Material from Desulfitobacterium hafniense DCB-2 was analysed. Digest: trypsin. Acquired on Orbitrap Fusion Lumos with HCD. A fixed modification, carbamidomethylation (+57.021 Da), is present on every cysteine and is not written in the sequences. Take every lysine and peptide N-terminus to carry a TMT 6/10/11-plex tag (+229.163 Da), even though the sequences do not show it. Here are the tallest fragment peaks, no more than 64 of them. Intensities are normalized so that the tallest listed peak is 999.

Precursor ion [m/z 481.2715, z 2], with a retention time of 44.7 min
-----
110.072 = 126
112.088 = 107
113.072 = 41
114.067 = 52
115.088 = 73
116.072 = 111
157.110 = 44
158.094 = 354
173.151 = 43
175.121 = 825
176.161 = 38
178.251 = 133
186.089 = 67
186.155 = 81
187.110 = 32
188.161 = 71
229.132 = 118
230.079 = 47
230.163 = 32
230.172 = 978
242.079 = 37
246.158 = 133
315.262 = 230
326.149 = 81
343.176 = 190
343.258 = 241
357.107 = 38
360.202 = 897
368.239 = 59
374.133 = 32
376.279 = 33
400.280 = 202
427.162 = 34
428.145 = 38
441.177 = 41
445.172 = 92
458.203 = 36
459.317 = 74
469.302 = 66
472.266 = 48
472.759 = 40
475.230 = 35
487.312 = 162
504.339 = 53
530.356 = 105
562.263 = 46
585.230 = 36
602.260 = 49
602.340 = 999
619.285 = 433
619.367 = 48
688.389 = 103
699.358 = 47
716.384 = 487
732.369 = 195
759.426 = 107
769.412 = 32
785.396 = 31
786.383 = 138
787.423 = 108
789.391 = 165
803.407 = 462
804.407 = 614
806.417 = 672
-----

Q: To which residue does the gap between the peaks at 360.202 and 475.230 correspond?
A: Taking the difference yields 115.028, in agreement with aspartate (D), residue mass 115.027.

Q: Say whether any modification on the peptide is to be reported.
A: No, none to report.

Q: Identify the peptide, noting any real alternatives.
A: IGSDNAR (firm, 99%)

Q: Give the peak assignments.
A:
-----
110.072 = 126 unassigned
112.088 = 107 immonium R-NH3
113.072 = 41 unassigned
114.067 = 52 unassigned
115.088 = 73 unassigned
116.072 = 111 unassigned
157.110 = 44 y(1)-H2O
158.094 = 354 y(1)-NH3
173.151 = 43 unassigned
175.121 = 825 y(1)
176.161 = 38 unassigned
178.251 = 133 unassigned
186.089 = 67 internal-NA
186.155 = 81 unassigned
187.110 = 32 unassigned
188.161 = 71 unassigned
229.132 = 118 y(2)-NH3
230.079 = 47 internal-DN
230.163 = 32 unassigned
230.172 = 978 intact tag
242.079 = 37 unassigned
246.158 = 133 y(2)
315.262 = 230 a(1)
326.149 = 81 unassigned
343.176 = 190 y(3)-NH3
343.258 = 241 b(1)
357.107 = 38 unassigned
360.202 = 897 y(3)
368.239 = 59 unassigned
374.133 = 32 internal-GSDN
376.279 = 33 unassigned
400.280 = 202 b(2)
427.162 = 34 unassigned
428.145 = 38 unassigned
441.177 = 41 unassigned
445.172 = 92 unassigned
458.203 = 36 y(4)-NH3
459.317 = 74 a(3)
469.302 = 66 b(3)-H2O
472.266 = 48 prec-H2O^2
472.759 = 40 prec-NH3^2
475.230 = 35 y(4)
487.312 = 162 b(3)
504.339 = 53 unassigned
530.356 = 105 unassigned
562.263 = 46 y(5)
585.230 = 36 unassigned
602.260 = 49 y(6)-NH3
602.340 = 999 b(4)
619.285 = 433 y(6)
619.367 = 48 unassigned
688.389 = 103 a(5)
699.358 = 47 b(5)-NH3
716.384 = 487 b(5)
732.369 = 195 unassigned
759.426 = 107 a(6)
769.412 = 32 b(6)-H2O
785.396 = 31 unassigned
786.383 = 138 unassigned
787.423 = 108 b(6)
789.391 = 165 unassigned
803.407 = 462 unassigned
804.407 = 614 unassigned
806.417 = 672 unassigned
-----

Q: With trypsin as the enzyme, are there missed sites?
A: Zero.

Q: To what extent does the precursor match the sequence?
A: +9.7 ppm, based on a calculated m/z of 481.2669.

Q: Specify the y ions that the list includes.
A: y1, y2, y3, y4, y5 and y6.